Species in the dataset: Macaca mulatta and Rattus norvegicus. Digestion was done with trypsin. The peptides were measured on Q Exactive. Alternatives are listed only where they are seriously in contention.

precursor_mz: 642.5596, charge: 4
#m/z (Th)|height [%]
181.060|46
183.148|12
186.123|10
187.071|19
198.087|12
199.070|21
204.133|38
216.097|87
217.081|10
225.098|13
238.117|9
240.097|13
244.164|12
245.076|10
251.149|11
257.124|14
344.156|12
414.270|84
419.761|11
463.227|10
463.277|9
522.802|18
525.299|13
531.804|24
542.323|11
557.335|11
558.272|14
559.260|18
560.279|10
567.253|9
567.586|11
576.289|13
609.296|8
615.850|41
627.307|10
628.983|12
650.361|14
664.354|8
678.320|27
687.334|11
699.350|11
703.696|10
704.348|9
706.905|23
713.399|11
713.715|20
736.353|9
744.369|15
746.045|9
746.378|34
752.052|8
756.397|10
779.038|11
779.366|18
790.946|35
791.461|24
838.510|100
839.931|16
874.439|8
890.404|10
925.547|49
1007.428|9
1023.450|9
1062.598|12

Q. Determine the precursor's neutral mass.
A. Take the m/z, subtract 1.00728, multiply what remains by 4, and you get 2566.209 Da.

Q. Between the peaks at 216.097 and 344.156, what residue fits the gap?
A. The observed gap, 128.059, agrees with the residue mass of glutamine (Q), 128.059.

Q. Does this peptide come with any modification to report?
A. Yes, phosphorylation on S7 and phosphorylation on S11.

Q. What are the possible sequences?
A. SQQQLHS[Phospho]PALS[Phospho]PAHSPAKQPLGK
How sure: almost certain, 99%
Not ruled out: none close

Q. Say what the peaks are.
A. y2-H2O (186.123), b2-H2O (198.087), b2-NH3 (199.070), y2 (204.133), b2 (216.097), internal HS (225.098), internal LH (251.149), internal QQ (257.124), b3 (344.156), y4 (414.270), y8++ (419.761), y9++ (463.277), y10-H2O++ (522.802), y5-NH3 (525.299), y10++ (531.804), y5 (542.323), y12++ (615.850), y13-H3PO4++ (650.361), y13++ (699.350), b6-H2O (704.348), y14-H3PO4++ (706.905), y16-H3PO4++ (790.946), y8 (838.510), y16++ (839.931), y17-H3PO4++ (874.439), y9 (925.547), y10 (1062.598)

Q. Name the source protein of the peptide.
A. Protein bassoon (Bsn, O88778, Rattus norvegicus), residues 235 to 257; it is shared, with other genes numbering 2.